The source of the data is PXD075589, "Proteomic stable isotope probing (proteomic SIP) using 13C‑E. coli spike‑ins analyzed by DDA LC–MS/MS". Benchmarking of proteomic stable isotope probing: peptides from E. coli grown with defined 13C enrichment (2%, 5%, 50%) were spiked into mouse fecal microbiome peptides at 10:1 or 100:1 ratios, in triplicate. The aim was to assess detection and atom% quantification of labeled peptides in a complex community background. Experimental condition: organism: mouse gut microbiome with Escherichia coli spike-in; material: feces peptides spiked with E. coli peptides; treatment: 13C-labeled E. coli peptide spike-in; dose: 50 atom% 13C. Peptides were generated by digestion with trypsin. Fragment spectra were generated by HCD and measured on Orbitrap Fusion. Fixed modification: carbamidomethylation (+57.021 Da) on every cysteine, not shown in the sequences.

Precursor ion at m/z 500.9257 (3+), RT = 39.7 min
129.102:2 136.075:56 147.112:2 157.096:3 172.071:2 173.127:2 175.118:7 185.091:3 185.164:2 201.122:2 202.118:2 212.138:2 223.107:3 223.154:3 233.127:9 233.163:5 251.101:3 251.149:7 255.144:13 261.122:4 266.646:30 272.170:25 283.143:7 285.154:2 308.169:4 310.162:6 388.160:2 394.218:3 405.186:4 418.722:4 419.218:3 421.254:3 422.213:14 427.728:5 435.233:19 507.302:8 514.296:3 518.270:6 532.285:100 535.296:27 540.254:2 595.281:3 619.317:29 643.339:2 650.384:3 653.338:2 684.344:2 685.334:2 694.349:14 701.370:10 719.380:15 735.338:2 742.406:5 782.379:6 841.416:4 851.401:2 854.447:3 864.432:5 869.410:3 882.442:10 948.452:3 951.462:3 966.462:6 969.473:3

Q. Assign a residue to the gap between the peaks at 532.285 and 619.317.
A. Between the peaks lies a gap of 87.032, matching serine (S), for which the residue mass is 87.032.

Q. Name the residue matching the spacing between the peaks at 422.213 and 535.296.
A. For a gap of 113.083, the match is leucine or isoleucine (L/I), with residue mass 113.084.

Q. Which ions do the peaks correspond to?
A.
m/z 532.285: y4
m/z 136.075: immonium Y
m/z 266.646: y4^2
m/z 619.317: y5
m/z 535.296: b5
m/z 272.170: y2
m/z 435.233: y3
m/z 719.380: b7
m/z 422.213: b4
m/z 255.144: y2-NH3
m/z 701.370: b7-H2O
m/z 882.442: b8
m/z 233.127: internal PY-CO
m/z 507.302: a5
m/z 175.118: y1
m/z 251.149: internal LH
m/z 966.462: y8
m/z 310.162: y5^2
m/z 518.270: b5-NH3
m/z 782.379: y6
m/z 864.432: b8-H2O
m/z 261.122: internal PY
m/z 308.169: internal GLH
m/z 405.186: b4-NH3
m/z 157.096: internal PS-CO
m/z 854.447: a8
m/z 223.107: internal SY-CO
m/z 185.091: internal PS
m/z 251.101: internal SY
m/z 951.462: b9-H2O
m/z 869.410: y7
m/z 948.452: y8-H2O
m/z 223.154: internal LH-CO
m/z 421.254: internal GLHL
m/z 969.473: b9
m/z 394.218: a4
m/z 172.071: b2
m/z 285.154: b3
m/z 851.401: y7-H2O

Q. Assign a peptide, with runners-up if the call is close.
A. NGLHLPSYSPYPR
Confidence in the match: secure

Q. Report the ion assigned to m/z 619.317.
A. m/z 619.317 corresponds to y5, i.e. the last 5 residues (SPYPR), charge 1+.

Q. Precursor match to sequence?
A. The calculated value is m/z 500.9246, and the resulting error is +2.1 ppm.

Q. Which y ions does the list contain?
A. y1, y2, y3, y4, y5, y6, y7 and y8.